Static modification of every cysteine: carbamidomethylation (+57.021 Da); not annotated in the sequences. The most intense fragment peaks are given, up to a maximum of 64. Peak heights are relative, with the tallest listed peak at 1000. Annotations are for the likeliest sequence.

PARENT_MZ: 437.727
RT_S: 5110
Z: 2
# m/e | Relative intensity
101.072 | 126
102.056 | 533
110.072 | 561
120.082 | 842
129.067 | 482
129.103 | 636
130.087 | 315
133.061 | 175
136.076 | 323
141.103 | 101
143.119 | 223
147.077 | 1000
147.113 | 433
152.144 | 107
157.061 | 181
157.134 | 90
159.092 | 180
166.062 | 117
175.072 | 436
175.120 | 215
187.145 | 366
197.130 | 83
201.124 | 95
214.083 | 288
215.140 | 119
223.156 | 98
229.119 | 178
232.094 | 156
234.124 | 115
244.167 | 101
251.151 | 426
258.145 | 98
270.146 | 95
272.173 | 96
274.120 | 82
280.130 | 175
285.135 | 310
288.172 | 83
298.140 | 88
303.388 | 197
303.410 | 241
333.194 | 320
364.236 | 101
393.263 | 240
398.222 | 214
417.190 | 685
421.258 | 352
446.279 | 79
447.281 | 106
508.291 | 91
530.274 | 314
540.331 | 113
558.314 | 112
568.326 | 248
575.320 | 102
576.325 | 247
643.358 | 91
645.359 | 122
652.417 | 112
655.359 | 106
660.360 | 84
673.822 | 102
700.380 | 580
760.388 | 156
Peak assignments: 147.077 = a2 | 120.082 = imm(F) | 417.190 = y3 | 700.380 = y6 | 110.072 = imm(H) | 175.072 = b2 | 421.258 = int GIIH | 530.274 = y4 | 214.083 = b3-H2O | 398.222 = int IHF | 157.061 = b2-H2O | 133.061 = y1 | 280.130 = y2 | 232.094 = b3 | 364.236 = int IIH | 258.145 = int SGI | 643.358 = y5
Peptide call: SSGIIHFN
Conf.: 0.99
PTMs: none
Molecular formula: C39H59N11O12
Calculated monoisotopic mass: 873.4345 Da
Intensity explained: 41%
Cleavages seen: 6 of 7
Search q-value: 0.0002
Source protein: RH19679p (COX7B, Q9VVG5)
Position in protein: 75-82
Organism: Drosophila melanogaster
Residues whose order the peaks leave open: none

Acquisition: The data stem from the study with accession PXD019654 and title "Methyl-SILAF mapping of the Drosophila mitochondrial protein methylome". Species of origin: Drosophila melanogaster. The enzyme used for digestion was trypsin. The spectra were recorded with HCD fragmentation.